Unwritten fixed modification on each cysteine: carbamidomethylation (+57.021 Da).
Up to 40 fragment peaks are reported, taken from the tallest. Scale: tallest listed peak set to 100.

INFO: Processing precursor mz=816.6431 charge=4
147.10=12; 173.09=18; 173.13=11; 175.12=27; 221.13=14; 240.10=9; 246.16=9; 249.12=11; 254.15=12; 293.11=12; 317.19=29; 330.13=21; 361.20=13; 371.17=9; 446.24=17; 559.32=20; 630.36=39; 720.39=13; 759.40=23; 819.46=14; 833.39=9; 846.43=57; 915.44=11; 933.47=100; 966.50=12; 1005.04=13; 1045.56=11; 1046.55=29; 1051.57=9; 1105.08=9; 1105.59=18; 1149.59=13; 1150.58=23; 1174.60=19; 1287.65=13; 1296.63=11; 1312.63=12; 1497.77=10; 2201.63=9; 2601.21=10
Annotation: 173.09: b2; 175.12: y1; 246.16: y2; 254.15: b3-H2O; 293.11: internal EY; 317.19: y3; 330.13: internal VDD; 371.17: internal PLC; 446.24: y4; 559.32: y5; 630.36: y6; 720.39: internal PLCVHL; 759.40: y7; 846.43: y8; 915.44: y9-H2O; 933.47: y9; 1046.55: y10; 1174.60: y11
First choice: ATVDDFPLCVHLVSNEYEQLSSEALEAAR [fairly confident]
Mods: only the fixed ones | Monoisotopic mass: 3262.5452 Da | Intensity explained: 64% | Observed mass: 3262.543 Da | Stretches of unproven order: A1-T2, V3-E18

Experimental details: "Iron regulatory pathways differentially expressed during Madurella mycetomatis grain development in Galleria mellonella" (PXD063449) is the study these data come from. The sample was obtained from Madurella mycetomatis. Experimental condition: strain: MM55; material: mycelia; treatment: iron limitation; time: 7 days; medium: iron-deplete yeast nitrogen base with glucose and glutamine, pH 6.5; extract: SDS lysate, FASP tryptic digest. Digestion of the proteins employed trypsin. MS2 spectra: HCD, acquired on Q Exactive.